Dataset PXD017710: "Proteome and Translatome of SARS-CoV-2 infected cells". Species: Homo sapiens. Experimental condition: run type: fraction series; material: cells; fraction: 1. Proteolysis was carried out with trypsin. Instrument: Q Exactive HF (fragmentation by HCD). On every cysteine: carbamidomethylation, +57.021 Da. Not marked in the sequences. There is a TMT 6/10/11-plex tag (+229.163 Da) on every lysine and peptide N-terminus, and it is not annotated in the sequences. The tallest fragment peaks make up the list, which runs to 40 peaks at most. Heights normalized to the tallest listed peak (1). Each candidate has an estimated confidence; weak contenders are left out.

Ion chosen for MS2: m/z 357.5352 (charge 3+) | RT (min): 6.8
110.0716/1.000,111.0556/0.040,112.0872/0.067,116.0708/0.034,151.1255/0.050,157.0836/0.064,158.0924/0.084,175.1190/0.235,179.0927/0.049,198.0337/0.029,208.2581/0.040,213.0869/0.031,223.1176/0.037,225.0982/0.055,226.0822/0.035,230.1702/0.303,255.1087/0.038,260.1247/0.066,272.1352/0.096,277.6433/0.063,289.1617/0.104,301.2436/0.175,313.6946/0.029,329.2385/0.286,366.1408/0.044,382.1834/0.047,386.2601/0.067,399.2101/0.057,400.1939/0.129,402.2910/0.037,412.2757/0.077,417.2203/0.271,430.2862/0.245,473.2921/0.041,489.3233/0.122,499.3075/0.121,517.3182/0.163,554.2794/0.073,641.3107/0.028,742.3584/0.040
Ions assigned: 175.1190: y1; 289.1617: y2; 417.2203: y3; 554.2794: y4; 277.6433: y4^2; 641.3107: y5; 742.3584: y6; 329.2385: b1; 430.2862: b2; 517.3182: b3; 158.0924: y1-17; 272.1352: y2-17; 399.2101: y3-18; 400.1939: y3-17; 412.2757: b2-18; 499.3075: b3-18; 301.2436: a1; 402.2910: a2; 489.3233: a3; 225.0982: SH internal; 110.0716: Imm-H; 112.0872: Imm-R-17; 230.1702: whole tag
Proposed peptide: VTSHQNR (0.99)
Chemical formula: C41[13C]4H76N15[15N]O14
Calculated monoisotopic mass: 1069.5831 Da
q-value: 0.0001
From protein: Ubiquitin-like modifier-activating enzyme 1 (UBA1, P22314)
Neutral mass: 1069.584 Da